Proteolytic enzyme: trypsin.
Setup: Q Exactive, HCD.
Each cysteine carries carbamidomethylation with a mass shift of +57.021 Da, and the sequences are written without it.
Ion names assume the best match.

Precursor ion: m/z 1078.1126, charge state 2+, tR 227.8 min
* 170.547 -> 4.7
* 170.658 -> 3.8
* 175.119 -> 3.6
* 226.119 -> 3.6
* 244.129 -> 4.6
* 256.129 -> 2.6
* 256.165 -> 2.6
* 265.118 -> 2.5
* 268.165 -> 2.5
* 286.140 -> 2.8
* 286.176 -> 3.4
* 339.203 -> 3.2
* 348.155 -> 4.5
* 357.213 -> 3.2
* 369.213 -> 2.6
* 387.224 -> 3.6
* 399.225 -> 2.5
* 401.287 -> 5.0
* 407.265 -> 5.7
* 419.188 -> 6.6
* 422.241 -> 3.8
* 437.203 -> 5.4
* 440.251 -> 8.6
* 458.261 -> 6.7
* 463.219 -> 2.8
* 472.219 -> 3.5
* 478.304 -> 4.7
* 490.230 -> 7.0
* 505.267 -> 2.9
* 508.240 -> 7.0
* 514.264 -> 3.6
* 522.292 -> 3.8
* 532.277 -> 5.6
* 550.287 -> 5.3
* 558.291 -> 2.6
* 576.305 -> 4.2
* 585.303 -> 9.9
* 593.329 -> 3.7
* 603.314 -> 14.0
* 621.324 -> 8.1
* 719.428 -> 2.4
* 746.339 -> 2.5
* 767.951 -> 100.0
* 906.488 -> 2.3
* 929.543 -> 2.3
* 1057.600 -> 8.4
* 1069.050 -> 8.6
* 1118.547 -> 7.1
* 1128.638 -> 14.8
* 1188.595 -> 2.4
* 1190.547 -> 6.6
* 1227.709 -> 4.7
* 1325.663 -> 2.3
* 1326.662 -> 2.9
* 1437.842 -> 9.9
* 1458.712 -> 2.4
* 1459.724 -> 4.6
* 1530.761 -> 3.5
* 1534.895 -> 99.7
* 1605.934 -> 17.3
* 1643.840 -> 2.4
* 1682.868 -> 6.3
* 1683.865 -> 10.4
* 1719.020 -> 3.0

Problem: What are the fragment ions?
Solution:
y1 175.12
ALA internal 256.17
b2 265.12
TAL-H2O internal 268.17
TAL internal 286.18
b3-H2O 348.16
TALA internal 357.21
TTAL internal 387.22
y3 401.29
PPLV internal 407.27
b4-H2O 419.19
b4 437.20
PPLVA internal 478.30
a5 522.29
b5-H2O 532.28
b5 550.29
a6 593.33
b6-H2O 603.31
b6 621.32
y14 2+ 719.43
y15 2+ 767.95
y8 929.54
y10 1057.60
y11 1128.64
y12 1227.71
y14 1437.84
y15 1534.90
y16 1605.93
y17 1719.02

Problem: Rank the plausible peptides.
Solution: YTTALAPPLVAGAQTALDLIR
Match confidence: firm

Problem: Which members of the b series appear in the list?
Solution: b2, b4, b5 and b6.

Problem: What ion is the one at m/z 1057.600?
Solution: Ion y10 is the peak at m/z 1057.600: the last 10 residues (GAQTALDLIR), charge 1+.

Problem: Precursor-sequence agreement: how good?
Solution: Using the theoretical m/z of 1078.1097, one obtains an error of +2.7 ppm.

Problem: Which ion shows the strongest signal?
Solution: m/z: 767.951 | Ion: y15 2+ | Description: the last 15 residues (PPLVAGAQTALDLIR), charge 2+